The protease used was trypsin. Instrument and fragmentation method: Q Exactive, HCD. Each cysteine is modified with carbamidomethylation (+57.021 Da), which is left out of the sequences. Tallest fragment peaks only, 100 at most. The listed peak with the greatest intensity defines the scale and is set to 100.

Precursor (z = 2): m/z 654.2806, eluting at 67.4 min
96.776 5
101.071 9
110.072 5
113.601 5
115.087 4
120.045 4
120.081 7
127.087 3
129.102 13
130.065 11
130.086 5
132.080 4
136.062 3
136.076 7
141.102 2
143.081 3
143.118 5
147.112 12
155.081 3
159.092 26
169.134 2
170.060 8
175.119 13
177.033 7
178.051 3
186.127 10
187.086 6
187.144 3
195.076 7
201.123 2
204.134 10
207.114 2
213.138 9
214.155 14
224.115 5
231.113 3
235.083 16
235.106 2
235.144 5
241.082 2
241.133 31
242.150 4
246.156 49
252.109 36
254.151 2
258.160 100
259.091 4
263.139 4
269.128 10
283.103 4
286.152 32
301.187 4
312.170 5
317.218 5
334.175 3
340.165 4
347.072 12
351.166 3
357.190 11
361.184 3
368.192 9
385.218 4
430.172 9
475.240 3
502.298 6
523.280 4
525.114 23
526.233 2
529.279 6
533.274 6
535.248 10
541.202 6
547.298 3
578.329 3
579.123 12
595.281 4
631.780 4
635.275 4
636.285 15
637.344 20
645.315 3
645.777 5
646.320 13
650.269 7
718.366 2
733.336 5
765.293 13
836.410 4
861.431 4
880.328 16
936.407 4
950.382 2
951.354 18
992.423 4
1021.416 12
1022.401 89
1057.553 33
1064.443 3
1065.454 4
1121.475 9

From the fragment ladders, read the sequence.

Precursor record: m/z 654.2806 | charge 2+ | neutral mass 1306.547 Da.

Starting from water plus a proton (19.018), the y series reads from the C-terminus:
y1 175.119: +156.101 = R
y2 246.156: +71.037 = A
y3 361.184: +115.028 = perhaps D
y5 535.248: +174.064 = perhaps S + S
y6 650.269: +115.021 = D
y7 765.293: +115.024 = D
y8 880.328: +115.035 = D
y9 951.354: +71.026 = A
y10 1022.401: +71.047 = A
y11 1121.475: +99.074 = V
From the end of the y ladder to the whole peptide (MH+): 186.08 = W

From the N-terminus, the b series, with one proton (1.007) as its origin:
b2 286.152: +285.145 = a gap consistent with E + R, or V + W
b3 357.190: +71.038 = A

From these steps alone: WVAADDD<gap 174.064><gap 115.028>AR.

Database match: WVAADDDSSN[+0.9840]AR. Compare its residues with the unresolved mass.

SS accounts for the 174.064 gap (calc. 174.064).
N[+0.9840] accounts for the 115.028 gap (calc. 115.027).
The peptide's calculated mass is 1306.543 Da.

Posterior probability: 99%
Fragment assignments: {"a2": 258.160, "y10": 1022.401, "y2": 246.156, "b2": 286.152, "Imm-W": 159.092, "y9": 951.354, "y8": 880.328, "y1": 175.119, "y7": 765.293, "b3": 357.190, "y5": 535.248, "y11": 1121.475, "y6": 650.269, "prec-17^2": 645.777, "int. VAA": 242.150, "int. AA-28": 115.087, "int. AA": 143.081, "y3": 361.184}